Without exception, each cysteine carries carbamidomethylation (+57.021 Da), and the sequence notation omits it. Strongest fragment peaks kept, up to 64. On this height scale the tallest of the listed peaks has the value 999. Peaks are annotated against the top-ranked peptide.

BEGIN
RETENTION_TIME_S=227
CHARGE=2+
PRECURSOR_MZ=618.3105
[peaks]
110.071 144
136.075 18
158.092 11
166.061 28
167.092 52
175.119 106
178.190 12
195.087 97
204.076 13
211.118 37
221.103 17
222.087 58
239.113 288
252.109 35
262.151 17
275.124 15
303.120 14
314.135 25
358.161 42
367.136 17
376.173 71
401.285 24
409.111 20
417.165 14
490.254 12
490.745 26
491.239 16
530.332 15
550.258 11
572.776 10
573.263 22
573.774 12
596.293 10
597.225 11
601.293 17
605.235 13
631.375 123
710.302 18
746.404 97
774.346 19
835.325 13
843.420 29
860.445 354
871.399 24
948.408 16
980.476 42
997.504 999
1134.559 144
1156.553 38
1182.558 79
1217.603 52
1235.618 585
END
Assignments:
mz,ion
175.119,y1
401.285,y3
530.332,y4
631.375,y5
746.404,y6
860.445,y7
997.504,y8
1134.559,y9
239.113,b2
376.173,b3
605.235,b5
303.120,b5^2
835.325,b7
948.408,b8
158.092,y1-NH3
843.420,y7-NH3
980.476,y8-NH3
490.254,y8-H2O^2
490.745,y8-NH3^2
221.103,b2-H2O
358.161,b3-H2O
211.118,a2
252.109,internal HN
275.124,internal HH
367.136,internal HND
110.071,imm(H)
Peptide candidates:
1) THHNDTELIR (99%)
Theoretical neutral mass: 1234.6054 Da
Error: +0.8 ppm
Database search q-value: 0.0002
Observed mass: 1234.606 Da
Order not fixed by the main ion series: none

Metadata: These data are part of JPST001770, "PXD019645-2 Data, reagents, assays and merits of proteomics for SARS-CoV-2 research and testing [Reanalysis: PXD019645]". Digestion of the proteins employed trypsin. These spectra were measured on Orbitrap Fusion Lumos.